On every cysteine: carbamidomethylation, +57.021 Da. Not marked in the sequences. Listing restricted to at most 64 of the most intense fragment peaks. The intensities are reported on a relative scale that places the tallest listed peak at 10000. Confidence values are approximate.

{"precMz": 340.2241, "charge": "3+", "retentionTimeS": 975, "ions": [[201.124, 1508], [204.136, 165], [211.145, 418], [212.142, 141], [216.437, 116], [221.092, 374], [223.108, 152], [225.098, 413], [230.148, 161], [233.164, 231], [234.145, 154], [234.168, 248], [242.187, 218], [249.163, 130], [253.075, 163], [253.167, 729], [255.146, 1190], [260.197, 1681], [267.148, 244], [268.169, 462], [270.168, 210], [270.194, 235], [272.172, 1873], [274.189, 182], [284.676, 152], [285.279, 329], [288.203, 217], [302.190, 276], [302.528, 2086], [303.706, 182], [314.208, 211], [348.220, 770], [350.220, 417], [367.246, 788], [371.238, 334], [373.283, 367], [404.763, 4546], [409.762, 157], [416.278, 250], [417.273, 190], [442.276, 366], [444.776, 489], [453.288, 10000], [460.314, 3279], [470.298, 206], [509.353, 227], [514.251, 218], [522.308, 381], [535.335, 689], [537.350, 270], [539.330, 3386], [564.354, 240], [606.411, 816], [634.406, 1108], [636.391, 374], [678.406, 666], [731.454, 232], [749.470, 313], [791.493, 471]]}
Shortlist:
#1 LPLRPAVPR	high, 99%
Mods: none
Theoretical neutral mass: 1017.6447 Da
Precursor mass error: +5.6 ppm
Cleavages seen: 7 of 8
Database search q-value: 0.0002
Taxon: Galleria mellonella
Ion assignments: 211.145 = b2+, 255.146 = y2-NH3+, 270.168 = y5++, 270.194 = int(LR), 272.172 = y2+, 302.528 = y8+++, 348.220 = y6++, 367.246 = int(PLR), 371.238 = y3+, 404.763 = y7++, 442.276 = y4+, 444.776 = y8-NH3++, 453.288 = y8++, 522.308 = y5-NH3+, 535.335 = int(PLRPA), 539.330 = y5+, 634.406 = int(PLRPAV), 678.406 = y6-NH3+, 791.493 = y7-NH3+

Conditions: Species of origin: Galleria mellonella. Sample details: material: saliva; time: larva; medium: beeswax. The enzyme used for digestion was trypsin. Spectra were acquired on Q Exactive HF.